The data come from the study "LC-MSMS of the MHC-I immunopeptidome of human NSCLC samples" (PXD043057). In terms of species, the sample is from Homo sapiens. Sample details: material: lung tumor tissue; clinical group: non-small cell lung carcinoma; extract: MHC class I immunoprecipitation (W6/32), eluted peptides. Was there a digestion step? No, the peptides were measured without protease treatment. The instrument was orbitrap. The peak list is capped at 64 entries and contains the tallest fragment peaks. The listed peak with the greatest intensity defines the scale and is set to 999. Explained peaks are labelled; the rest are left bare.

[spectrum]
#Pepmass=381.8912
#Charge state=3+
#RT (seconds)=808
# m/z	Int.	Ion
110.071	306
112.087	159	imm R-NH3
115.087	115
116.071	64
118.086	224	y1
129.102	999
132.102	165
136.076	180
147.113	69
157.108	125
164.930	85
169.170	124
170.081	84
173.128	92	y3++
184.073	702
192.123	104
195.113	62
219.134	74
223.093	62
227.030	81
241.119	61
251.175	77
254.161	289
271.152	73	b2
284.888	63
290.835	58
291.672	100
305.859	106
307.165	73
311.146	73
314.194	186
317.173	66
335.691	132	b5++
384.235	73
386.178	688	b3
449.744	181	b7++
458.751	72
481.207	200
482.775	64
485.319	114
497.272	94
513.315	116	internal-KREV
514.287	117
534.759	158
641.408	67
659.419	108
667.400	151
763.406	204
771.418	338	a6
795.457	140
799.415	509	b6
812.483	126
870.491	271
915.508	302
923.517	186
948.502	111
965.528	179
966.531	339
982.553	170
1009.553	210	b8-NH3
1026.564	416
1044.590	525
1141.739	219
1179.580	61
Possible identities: {"RNDKREVKV": "confident"}
Formula: C47H86N18O15 | Theoretical neutral mass: 1142.6520 Da | Error: -0.2 ppm | Explained intensity: 23% | Backbone bonds with an ion: 6 of 8 | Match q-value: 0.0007